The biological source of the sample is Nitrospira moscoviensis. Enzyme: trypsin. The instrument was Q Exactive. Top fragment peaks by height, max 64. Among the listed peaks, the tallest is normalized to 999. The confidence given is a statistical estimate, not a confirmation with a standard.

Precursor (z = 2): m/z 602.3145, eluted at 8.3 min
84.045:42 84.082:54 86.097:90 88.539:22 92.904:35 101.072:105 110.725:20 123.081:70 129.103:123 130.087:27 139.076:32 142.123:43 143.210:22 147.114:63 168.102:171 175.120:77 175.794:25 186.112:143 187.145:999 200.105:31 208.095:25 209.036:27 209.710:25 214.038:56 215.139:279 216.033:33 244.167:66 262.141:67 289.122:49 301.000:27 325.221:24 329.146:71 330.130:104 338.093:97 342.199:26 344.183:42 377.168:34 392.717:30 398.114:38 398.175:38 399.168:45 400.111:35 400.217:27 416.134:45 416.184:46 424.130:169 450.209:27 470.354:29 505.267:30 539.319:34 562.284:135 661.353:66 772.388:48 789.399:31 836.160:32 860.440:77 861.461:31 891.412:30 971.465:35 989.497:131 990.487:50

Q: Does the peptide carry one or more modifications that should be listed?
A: None to report.

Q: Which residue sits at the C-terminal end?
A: Lysine, K.

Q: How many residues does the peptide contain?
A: 11 amino acid residues.

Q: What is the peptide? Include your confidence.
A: TIEAQVGKDDK
Assignment confidence: 0.99
Also possible: none found

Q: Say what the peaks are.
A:
mz,ion
84.045,imm. E-18
84.082,imm. K-17
86.097,imm. L/I
101.072,imm. Q
129.103,y1-18
130.087,y1-17
147.114,y1
187.145,a2
200.105,int AQ
215.139,b2
262.141,y2
329.146,int EAQ
344.183,b3
377.168,y3
400.217,int VGKD
505.267,y4
562.284,y5
661.353,y6
772.388,y7-17
860.440,y8
989.497,y9